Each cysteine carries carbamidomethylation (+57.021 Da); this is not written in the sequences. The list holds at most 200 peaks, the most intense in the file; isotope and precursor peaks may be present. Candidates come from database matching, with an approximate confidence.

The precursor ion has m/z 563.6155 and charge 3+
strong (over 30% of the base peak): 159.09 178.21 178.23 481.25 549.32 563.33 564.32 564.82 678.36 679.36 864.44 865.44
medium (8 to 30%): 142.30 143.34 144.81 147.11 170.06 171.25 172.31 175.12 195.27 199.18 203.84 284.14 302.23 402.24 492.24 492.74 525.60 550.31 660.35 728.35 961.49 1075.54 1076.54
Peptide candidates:
1) WGQK(+114.04)GGPWEFNLR 0.99
Bond coverage: 7 of 12
Source protein: Midasin (MDN1, Q9NU22)
Protein positions: 1937-1949
Precursor neutral mass: 1687.825 Da
Residues whose order the peaks leave open: W1-K4, N11-L12
Assignments: 175.12: y_1, 402.24: y_3, 549.32: y_4, 678.36: y_5, 864.44: y_6, 961.49: y_7, 481.25: y_7^2, 1075.54: y_9, 728.35: b_6, 660.35: y_5-18, 284.14: int. PW, 159.09: Imm-W, 679.36: y_5 M+1, 865.44: y_6 M+1, 1076.54: y_9 M+1

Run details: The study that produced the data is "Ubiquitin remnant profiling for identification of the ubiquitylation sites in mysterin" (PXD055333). Sampled organism(s): Homo sapiens. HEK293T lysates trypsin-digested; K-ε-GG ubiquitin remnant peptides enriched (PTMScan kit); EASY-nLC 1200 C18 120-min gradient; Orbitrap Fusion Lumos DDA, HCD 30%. Proteolysis was carried out with trypsin. The peptide ions were fragmented by HCD; the mass spectrometer was Orbitrap Fusion Lumos.